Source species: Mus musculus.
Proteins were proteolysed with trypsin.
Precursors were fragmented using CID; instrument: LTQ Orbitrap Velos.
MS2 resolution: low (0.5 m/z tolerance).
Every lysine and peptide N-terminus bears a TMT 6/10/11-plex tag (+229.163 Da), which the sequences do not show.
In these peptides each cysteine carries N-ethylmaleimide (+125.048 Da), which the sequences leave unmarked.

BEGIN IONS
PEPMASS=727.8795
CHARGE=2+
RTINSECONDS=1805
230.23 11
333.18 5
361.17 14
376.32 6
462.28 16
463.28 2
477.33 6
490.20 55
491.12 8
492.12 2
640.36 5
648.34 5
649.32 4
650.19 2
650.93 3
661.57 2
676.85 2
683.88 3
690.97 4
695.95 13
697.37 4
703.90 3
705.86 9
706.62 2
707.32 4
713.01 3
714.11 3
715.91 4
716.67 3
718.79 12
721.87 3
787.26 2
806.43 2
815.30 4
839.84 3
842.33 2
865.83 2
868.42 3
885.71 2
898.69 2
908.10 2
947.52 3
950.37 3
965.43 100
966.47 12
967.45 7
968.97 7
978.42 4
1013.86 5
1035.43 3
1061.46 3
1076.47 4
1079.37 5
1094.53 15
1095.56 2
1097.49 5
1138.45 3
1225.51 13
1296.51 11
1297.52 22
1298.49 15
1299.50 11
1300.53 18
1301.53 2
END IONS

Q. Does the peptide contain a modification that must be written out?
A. No, there is none to report.

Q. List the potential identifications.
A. MEPCYTK, 99%

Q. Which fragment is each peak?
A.
333.18 a1
361.17 b1
376.32 y1
462.28 a2
477.33 y2
490.20 b2
491.12 b2 iso1
640.36 y3
718.79 prec-H2O^2
815.30 b4
868.42 y4
947.52 y5-H2O
950.37 a5
965.43 y5
966.47 y5 iso1
978.42 b5
1061.46 b6-H2O
1076.47 y6-H2O
1079.37 b6
1094.53 y6
1095.56 y6 iso1

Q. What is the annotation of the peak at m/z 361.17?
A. Peak at m/z 361.17, assigned b1: the first residue (M), charge 1+.

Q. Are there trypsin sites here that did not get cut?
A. No.

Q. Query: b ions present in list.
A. b1, b2, b4, b5 and b6.

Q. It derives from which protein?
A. Protein Niban 1 (Niban1, Q3UW53), residues 405 to 411.